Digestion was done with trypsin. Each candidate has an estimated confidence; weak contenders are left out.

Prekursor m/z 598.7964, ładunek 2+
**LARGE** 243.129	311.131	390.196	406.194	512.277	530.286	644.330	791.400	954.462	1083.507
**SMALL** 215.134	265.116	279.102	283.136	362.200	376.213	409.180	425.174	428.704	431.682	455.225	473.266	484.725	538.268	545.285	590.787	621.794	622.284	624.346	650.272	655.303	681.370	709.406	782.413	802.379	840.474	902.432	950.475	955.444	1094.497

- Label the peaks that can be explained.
  y9 = 954.462, y8 = 791.400, y6 = 530.286, y7 = 644.330, b2 = 243.129, b3 = 406.194, y6-H2O = 512.277, y10 = 1083.507, internal-NPA = 283.136, a2 = 215.134, b5-NH3 = 650.272, y4 = 362.200

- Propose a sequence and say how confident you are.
  LEYFNPAGSAK (99%)

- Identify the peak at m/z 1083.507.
  Ion y10 is the peak at m/z 1083.507: the last 10 residues (EYFNPAGSAK), charge 1+.

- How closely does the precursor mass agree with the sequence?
  A theoretical m/z of 598.8009 puts the error at -7.6 ppm.

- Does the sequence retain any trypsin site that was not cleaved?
  No, none.

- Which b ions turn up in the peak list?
  b2 and b3.